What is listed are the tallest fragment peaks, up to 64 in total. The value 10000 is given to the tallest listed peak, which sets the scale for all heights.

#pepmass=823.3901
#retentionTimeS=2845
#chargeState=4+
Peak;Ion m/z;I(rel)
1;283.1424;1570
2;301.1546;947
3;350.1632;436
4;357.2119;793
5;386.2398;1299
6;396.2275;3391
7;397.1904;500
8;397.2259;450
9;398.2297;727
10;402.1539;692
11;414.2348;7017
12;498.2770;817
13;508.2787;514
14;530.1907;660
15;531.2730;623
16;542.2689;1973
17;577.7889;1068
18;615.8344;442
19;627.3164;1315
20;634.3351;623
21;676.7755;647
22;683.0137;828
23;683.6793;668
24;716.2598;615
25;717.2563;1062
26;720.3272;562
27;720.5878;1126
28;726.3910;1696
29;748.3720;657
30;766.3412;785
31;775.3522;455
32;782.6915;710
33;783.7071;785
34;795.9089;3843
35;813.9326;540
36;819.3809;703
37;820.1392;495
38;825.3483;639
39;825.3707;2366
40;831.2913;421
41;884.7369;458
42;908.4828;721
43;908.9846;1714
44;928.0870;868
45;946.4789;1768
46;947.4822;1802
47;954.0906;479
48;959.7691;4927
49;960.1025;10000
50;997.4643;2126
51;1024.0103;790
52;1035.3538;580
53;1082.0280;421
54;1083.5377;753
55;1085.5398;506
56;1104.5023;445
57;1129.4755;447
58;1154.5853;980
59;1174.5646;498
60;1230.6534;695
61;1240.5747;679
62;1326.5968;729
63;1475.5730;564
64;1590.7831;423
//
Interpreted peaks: 498.28 = y4; 627.32 = y5; 726.39 = y6; 946.48 = y8; 1083.54 = y9; 542.27 = y9++; 1154.59 = y10; 577.79 = y10++; 634.34 = y11++; 1590.78 = y14; 795.91 = y14++; 908.48 = y16++; 1024.01 = y18++; 683.01 = y18+++; 1174.56 = y21++; 959.77 = y25+++; 997.46 = y26+++; 301.15 = b3; 414.23 = b4; 1129.48 = b10; 1475.57 = b13; 1104.50 = b20++; 283.14 = b3-H2O; 396.23 = b4-H2O; 386.24 = a4; 357.21 = internal DKL; 508.28 = internal PPEIA; 530.19 = internal PEC[Propionamide]E; 716.26 = internal PEC[Propionamide]EAD; 947.48 = y8 isotope; 960.10 = y25+++ isotope
Best candidate: GDKLPEC[Propionamide]EADDGC[Propionamide]PKPPEIAHGYVEHSVR, very strong
Mods: propionamide on C7 and propionamide on C13
Formula: C140H216N40O48S2
Theoretical neutral mass: 3289.5132 Da
Error: +5.5 ppm
Intensity explained: 70%
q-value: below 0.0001
Source protein: Haptoglobin (HP, P00738)
Protein positions: 80-108
Taxon: Homo sapiens
Observed mass: 3289.531 Da

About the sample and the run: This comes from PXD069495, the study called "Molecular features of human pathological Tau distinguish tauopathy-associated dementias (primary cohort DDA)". Organism of origin: Homo sapiens. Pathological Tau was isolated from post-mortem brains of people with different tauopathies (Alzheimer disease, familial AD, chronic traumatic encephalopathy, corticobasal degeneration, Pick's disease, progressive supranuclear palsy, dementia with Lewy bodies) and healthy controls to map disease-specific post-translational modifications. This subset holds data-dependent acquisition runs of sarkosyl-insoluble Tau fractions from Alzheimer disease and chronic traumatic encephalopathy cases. Protease: trypsin. The instrument in this experiment was timsTOF Pro.